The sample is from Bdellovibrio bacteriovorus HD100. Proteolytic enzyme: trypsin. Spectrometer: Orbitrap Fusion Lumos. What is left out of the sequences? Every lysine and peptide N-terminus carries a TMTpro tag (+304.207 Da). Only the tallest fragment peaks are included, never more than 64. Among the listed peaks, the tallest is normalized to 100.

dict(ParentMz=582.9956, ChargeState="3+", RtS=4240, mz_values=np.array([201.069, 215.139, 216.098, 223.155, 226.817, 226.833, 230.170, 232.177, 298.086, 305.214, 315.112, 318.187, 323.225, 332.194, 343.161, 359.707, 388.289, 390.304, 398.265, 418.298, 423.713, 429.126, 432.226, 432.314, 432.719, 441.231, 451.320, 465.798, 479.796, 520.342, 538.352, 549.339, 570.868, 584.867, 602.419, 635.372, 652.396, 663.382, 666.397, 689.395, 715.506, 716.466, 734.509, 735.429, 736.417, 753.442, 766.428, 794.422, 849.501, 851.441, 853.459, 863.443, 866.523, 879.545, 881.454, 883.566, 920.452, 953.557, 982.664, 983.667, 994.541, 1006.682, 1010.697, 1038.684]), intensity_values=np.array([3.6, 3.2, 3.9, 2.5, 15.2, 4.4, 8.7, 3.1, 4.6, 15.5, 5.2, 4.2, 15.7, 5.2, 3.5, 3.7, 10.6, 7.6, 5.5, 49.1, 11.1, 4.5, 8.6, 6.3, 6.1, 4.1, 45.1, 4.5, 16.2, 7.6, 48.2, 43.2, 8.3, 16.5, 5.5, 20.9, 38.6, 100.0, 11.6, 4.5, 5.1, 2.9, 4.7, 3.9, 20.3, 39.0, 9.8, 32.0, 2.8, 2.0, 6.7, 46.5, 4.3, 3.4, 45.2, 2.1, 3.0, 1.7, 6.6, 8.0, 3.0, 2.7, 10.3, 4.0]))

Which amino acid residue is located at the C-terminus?
K, that is, lysine.

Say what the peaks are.
y1 = 451.320; y2 = 538.352; y3 = 652.396; y4 = 753.442; y5 = 866.523; y6 = 953.557; b1 = 418.298; b2 = 549.339; b3 = 663.382; b4 = 794.422; b5 = 881.454; b6 = 994.541; y2-H2O = 520.342; y3-NH3 = 635.372; y3-NH3(2+) = 318.187; y4-H2O = 735.429; y4-NH3 = 736.417; y5-NH3 = 849.501; b5-H2O = 863.443; a1 = 390.304; a4 = 766.428; a5 = 853.459; IT internal = 215.139; TN internal = 216.098; intact tag = 305.214

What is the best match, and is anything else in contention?
LMNMSITNSK 99%